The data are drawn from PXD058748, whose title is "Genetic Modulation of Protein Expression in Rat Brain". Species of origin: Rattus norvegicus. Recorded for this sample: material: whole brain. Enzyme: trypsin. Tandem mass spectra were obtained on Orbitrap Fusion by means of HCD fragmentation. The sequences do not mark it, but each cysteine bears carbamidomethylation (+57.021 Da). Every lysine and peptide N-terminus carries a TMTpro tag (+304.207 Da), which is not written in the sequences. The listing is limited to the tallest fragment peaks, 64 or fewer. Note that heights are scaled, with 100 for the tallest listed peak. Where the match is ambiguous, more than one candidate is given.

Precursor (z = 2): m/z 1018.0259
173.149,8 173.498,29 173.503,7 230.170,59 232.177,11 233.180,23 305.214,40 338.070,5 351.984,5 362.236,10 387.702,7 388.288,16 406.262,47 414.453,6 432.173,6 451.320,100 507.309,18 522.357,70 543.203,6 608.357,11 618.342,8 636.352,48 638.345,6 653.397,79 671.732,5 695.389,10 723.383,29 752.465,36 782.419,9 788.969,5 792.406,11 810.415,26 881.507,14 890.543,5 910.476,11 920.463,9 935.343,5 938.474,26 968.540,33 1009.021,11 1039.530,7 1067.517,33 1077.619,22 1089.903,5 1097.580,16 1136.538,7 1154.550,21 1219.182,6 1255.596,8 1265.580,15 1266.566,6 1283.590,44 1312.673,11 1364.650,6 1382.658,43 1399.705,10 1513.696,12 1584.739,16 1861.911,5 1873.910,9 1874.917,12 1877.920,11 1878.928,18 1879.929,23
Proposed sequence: TTESSQESEVMAK
Match probability: 0.99
Molecular formula: C72[13C]14H145N17[15N]4O32S; Mass error: -3.1 ppm; Intensity explained: 73%; Bonds covered: 12 of 12; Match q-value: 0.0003; Stretches of unproven order: none
Peak labels: y1 at 451.320 | y2 at 522.357 | y3 at 653.397 | y4 at 752.465 | y5 at 881.507 | y6 at 968.540 | y7 at 1097.580 | y9 at 1312.673 | y10 at 1399.705 | b1 at 406.262 | b2 at 507.309 | b3 at 636.352 | b4 at 723.383 | b5 at 810.415 | b6 at 938.474 | b7 at 1067.517 | b8 at 1154.550 | b9 at 1283.590 | b10 at 1382.658 | b11 at 1513.696 | b12 at 1584.739 | b3-H2O at 618.342 | b5-H2O at 792.406 | b6-H2O at 920.463 | b8-H2O at 1136.538 | b9-H2O at 1265.580 | b9-NH3 at 1266.566 | b10-H2O at 1364.650 | a3 at 608.357 | a4 at 695.389 | a5 at 782.419 | a6 at 910.476 | a9 at 1255.596 | p-H2O(2+) at 1009.021 | ESSQ internal at 432.173 | tag ion at 305.214